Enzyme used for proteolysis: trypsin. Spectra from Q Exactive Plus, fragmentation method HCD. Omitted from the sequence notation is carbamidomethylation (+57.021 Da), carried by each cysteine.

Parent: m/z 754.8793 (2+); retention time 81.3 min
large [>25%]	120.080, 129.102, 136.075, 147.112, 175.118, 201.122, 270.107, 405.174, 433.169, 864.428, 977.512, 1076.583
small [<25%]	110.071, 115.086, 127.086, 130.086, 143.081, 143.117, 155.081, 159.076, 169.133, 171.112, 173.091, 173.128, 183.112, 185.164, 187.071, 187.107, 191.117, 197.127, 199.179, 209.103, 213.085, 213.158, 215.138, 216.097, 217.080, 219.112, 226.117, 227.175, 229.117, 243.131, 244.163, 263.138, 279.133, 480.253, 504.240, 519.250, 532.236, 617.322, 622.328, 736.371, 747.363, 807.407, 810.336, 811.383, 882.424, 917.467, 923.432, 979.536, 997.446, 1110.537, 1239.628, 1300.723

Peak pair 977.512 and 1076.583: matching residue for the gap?
gap=99.071; residue=valine (V); residue mass=99.068

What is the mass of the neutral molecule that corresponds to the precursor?
It is 1507.744 Da, since (m/z − 1.00728) × 2 gives that value.

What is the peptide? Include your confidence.
- PGDYVLGANAAGFTR - 99%

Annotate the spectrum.
y(1)+ at 175.118; y(4)+ at 480.253; y(6)+ at 622.328; y(7)+ at 736.371; y(8)+ at 807.407; y(9)+ at 864.428; y(10)+ at 977.512; y(11)+ at 1076.583; b(2)+ at 155.081; b(3)+ at 270.107; b(4)+ at 433.169; b(5)+ at 532.236; a(2)+ at 127.086; a(4)+ at 405.174; a(5)+ at 504.240; int(AA-CO) at 115.086; int(AA) at 143.081; int(LG-CO) at 143.117; int(LG) at 171.112; int(VL-CO) at 185.164; int(VL) at 213.158; int(YV) at 263.138; immonium F at 120.080; immonium Y at 136.075

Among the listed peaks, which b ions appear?
b2, b3, b4 and b5.

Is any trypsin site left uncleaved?
It has none.